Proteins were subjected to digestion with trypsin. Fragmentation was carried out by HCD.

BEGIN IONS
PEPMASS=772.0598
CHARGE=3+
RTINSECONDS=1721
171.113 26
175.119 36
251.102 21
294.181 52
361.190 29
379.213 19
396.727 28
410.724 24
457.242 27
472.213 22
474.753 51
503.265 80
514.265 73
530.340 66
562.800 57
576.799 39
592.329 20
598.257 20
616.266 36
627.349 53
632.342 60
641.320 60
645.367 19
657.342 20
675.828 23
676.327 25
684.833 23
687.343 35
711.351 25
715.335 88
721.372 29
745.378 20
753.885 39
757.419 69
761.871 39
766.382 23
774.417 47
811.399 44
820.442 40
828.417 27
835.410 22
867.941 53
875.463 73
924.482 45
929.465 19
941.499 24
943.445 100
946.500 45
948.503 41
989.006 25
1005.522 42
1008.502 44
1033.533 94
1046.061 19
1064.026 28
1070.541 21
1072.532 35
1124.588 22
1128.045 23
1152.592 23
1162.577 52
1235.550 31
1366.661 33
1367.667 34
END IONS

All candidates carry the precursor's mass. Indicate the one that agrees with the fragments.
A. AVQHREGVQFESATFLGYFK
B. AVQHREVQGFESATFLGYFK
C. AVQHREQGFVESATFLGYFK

Answer: B

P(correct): 99%
Identified fragments: 171.113 = b2; 294.181 = y2; 361.190 = b6^2; 410.724 = b7^2; 457.242 = y3; 474.753 = b8^2; 503.265 = b9^2; 514.265 = y4; 576.799 = b10^2; 592.329 = b5; 627.349 = y5; 641.320 = b11^2; 675.828 = b12-18^2; 676.327 = b12-17^2; 684.833 = b12^2; 711.351 = b13-18^2; 721.372 = b6; 761.871 = b14-18^2; 766.382 = parent-17^3; 774.417 = y6; 820.442 = b7; 835.410 = b15-18^2; 875.463 = y7; 929.465 = b17^2; 946.500 = y8; 948.503 = b8; 1005.522 = b9; 1008.502 = y17^2; 1033.533 = y9; 1064.026 = y18-17^2; 1072.532 = y18^2; 1124.588 = a10; 1152.592 = b10; 1162.577 = y10; 1366.661 = y12; 1367.667 = y12 isotope